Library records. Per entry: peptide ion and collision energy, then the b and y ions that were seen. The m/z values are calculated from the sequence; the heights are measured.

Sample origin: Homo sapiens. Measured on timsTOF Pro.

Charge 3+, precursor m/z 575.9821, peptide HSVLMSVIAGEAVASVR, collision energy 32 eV
324.167 72 b3
361.219 87 y3
377.699 52 b7++
432.257 52 y4
434.241 72 b8++
531.325 20 y5
568.291 74 b5
602.362 30 y6
731.405 46 y7
788.426 100 y8
859.463 39 y9
867.476 18 b8

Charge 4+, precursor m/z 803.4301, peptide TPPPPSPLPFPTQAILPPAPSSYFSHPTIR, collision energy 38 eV
288.203 7 y2
296.160 26 b3
389.251 23 y3
486.303 23 y4
554.283 13 y9++
577.298 23 b6
597.799 20 y10++
623.362 13 y5
646.325 26 y11++
674.351 11 b7
681.844 22 y12++
710.394 12 y6
730.370 34 y13++
778.896 100 y14++
787.435 50 b8
835.438 19 y15++
857.463 18 y7
884.488 6 b9
1020.526 14 y8
1031.556 19 b10
1090.579 16 y20++
1128.609 12 b11
1194.590 21 y10
1229.656 12 b12
1291.643 22 y11
1362.680 13 y12
1459.733 14 y13
1541.836 7 b15

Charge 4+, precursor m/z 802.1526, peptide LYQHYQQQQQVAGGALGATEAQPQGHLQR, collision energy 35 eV
303.178 66 y2
416.262 45 y3
418.230 44 y7++
481.230 71 b7++
545.259 45 b8++
553.320 21 y4
609.289 68 b9++
610.342 43 y5
673.318 71 b10++
696.853 41 y13++
705.336 24 b5
738.401 41 y6
758.371 52 b12++
788.913 62 y15++
833.394 52 b6
835.453 99 y7
845.935 100 y17++
881.453 84 y18++
930.987 44 y19++
961.453 34 b7
963.512 21 y8
995.017 36 y20++
1034.549 35 y9
1089.511 22 b8
1163.592 21 y10
1217.570 24 b9
1264.639 32 y11

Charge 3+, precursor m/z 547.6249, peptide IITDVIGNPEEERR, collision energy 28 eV
227.175 32 b2
408.204 36 y6++
443.250 21 b4
493.736 31 y8++
542.318 17 b5
550.278 23 y9++
589.305 26 y4
599.812 42 y10++
657.326 56 y11++
707.850 96 y12++
764.392 100 y13++
815.401 17 y6
929.444 21 y7
986.465 26 y8

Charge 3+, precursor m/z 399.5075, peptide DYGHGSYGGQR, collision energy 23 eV
360.199 63 y3
417.220 99 y4
431.202 100 y8++
459.712 72 y9++
530.199 66 b5
541.244 87 y10++
580.284 23 y5
617.231 45 b6
667.316 21 y6
724.337 9 y7
780.295 29 b7
861.396 60 y8

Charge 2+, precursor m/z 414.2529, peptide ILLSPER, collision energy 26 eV
227.175 7 b2
304.162 5 y2
340.259 1 b3
401.214 22 y3
427.292 5 b4
488.246 68 y4
601.330 100 y5
714.414 33 y6

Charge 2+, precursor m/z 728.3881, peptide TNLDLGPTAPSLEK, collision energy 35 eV
329.182 38 b3
389.239 33 y3
444.209 74 b4
557.293 50 b5
573.324 13 y5
614.314 40 b6
644.361 33 y6
745.409 47 y7
842.462 52 y8
899.483 100 y9
1012.567 30 y10
1067.537 42 b11
1127.594 14 y11
1240.678 17 y12

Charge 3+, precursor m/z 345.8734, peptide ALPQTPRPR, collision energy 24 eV
272.172 27 y2
313.690 44 y5++
377.720 43 y6++
426.246 100 y7++
428.273 25 y3
482.788 34 y8++
525.326 51 y4
626.373 24 y5
754.432 16 y6

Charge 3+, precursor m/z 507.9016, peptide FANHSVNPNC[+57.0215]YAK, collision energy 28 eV
279.127 43 b5++
333.156 36 b3
376.673 100 y6++
381.213 64 y3
433.695 50 y7++
470.215 43 b4
483.229 12 y8++
491.230 31 b9++
541.244 47 y4
557.247 46 b5
595.275 51 y10++
655.287 24 y5
656.315 64 b6
752.340 43 y6
866.383 46 y7

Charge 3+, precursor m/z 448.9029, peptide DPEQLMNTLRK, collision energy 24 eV
470.188 100 b4
517.346 80 y4
566.811 70 y9++
583.272 90 b5
631.389 57 y5
875.513 17 y7

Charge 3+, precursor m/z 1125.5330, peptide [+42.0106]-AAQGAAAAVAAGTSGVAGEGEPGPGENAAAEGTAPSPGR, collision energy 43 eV
313.151 38 b3
329.193 70 y3
441.209 38 b5
512.246 100 b6
513.278 33 y5
583.283 51 b7
654.321 44 b8
742.384 22 y8
753.389 44 b9
818.390 66 y18++
824.426 40 b10
895.463 40 b11
942.464 54 y10
952.485 19 b12
1004.454 66 y22++
1311.605 29 y30++
1635.772 22 y18

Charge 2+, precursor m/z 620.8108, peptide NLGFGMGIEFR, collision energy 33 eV
228.134 12 b2
285.156 85 b3
322.187 41 y2
451.230 21 y3
489.246 24 b5
564.314 4 y4
620.286 11 b6
621.336 85 y5
752.376 29 y6
809.397 53 y7
956.466 4 y8
1013.487 100 y9